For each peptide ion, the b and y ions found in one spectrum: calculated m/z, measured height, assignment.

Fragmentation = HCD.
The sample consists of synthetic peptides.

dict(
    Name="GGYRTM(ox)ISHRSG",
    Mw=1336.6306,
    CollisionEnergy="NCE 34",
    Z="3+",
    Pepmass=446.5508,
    mzs=np.array([115.050, 163.071, 217.611, 228.619, 268.135, 272.135, 319.172, 341.652, 434.215, 456.231, 530.769, 535.262, 543.263, 612.301, 640.812, 656.347, 682.298, 795.382]),
    intensities=np.array([10, 2, 2, 12, 2, 22, 18, 8, 7, 63, 9, 12, 100, 17, 4, 16, 21, 2]),
    assignment=["b(2)+", "y(2)+", "b(4)++", "y(4)++", "b(5)++", "y(5)++", "y(3)+", "b(6)++", "b(4)+", "y(4)+", "y(9)++", "b(5)+", "y(5)+", "y(10)++", "y(11)++", "y(6)+", "b(6)+", "b(7)+"]
)

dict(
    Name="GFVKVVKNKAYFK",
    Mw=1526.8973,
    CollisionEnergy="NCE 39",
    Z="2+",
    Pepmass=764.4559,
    mzs=np.array([147.113, 205.097, 294.181, 304.166, 432.261, 449.761, 457.245, 499.295, 528.282, 531.329, 536.337, 612.877, 630.397, 656.377, 770.420, 898.515, 997.583, 1096.651, 1224.746]),
    intensities=np.array([48, 100, 67, 32, 10, 3, 25, 4, 31, 52, 5, 7, 12, 17, 24, 30, 38, 27, 10]),
    assignment=["y(1)+", "b(2)+", "y(2)+", "b(3)+", "b(4)+", "y(7)++", "y(3)+", "y(8)++", "y(4)+", "b(5)+", "b(10)++", "y(10)++", "b(6)+", "y(5)+", "y(6)+", "y(7)+", "y(8)+", "y(9)+", "y(10)+"]
)

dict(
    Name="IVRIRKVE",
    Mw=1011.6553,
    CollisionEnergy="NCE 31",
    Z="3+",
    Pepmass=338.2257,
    mzs=np.array([148.060, 213.160, 247.129, 319.727, 369.261, 375.224, 383.774, 400.759, 433.308, 450.293, 531.325, 638.446, 644.409]),
    intensities=np.array([22, 2, 3, 11, 5, 1, 57, 10, 5, 100, 1, 1, 3]),
    assignment=["y(1)+", "b(2)+", "y(2)+", "b(5)++", "b(3)+", "y(3)+", "b(6)++", "y(6)++", "b(7)++", "y(7)++", "y(4)+", "b(5)+", "y(5)+"]
)

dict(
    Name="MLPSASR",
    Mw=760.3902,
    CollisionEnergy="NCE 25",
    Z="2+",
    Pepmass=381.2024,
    mzs=np.array([175.119, 245.132, 259.140, 315.682, 333.188, 420.220, 500.254, 517.273, 630.357]),
    intensities=np.array([1, 12, 100, 2, 4, 14, 2, 100, 3]),
    assignment=["y(1)+", "b(2)+", "y(5)++", "y(6)++", "y(3)+", "y(4)+", "b(5)+", "y(5)+", "y(6)+"]
)

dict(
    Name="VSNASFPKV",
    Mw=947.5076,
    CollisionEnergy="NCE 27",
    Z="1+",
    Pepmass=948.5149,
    mzs=np.array([246.181, 301.151, 343.234, 372.188, 459.220, 490.302, 577.334, 606.288, 648.372, 762.414, 831.436, 849.446]),
    intensities=np.array([7, 2, 100, 6, 5, 27, 12, 23, 4, 7, 5, 12]),
    assignment=["y(2)+", "b(3)+", "y(3)+", "b(4)+", "b(5)+", "y(4)+", "y(5)+", "b(6)+", "y(6)+", "y(7)+", "b(8)+", "y(8)+"]
)